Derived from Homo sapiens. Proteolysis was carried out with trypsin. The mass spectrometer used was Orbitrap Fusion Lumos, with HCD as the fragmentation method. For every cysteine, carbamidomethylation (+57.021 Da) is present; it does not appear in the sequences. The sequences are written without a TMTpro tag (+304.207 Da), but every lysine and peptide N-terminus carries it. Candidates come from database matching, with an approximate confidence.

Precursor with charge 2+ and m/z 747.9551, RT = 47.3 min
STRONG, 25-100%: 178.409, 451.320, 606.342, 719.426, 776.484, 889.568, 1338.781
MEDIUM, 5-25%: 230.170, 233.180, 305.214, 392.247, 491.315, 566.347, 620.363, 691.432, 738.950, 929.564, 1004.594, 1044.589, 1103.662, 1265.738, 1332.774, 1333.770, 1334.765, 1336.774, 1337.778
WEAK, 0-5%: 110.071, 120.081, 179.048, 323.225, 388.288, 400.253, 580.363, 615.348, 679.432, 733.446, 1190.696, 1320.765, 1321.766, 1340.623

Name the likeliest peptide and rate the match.
SVDIPLDK - 99%

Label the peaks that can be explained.
tag ion (305.214); b1 (392.247); y1 (451.320); b2 (491.315); y2 (566.347); b3 (606.342); y3 (679.432); a4 (691.432); b4 (719.426); prec-H2O++ (738.950); y4 (776.484); y5 (889.568); b6 (929.564); y6 (1004.594); b7 (1044.589); y7 (1103.662)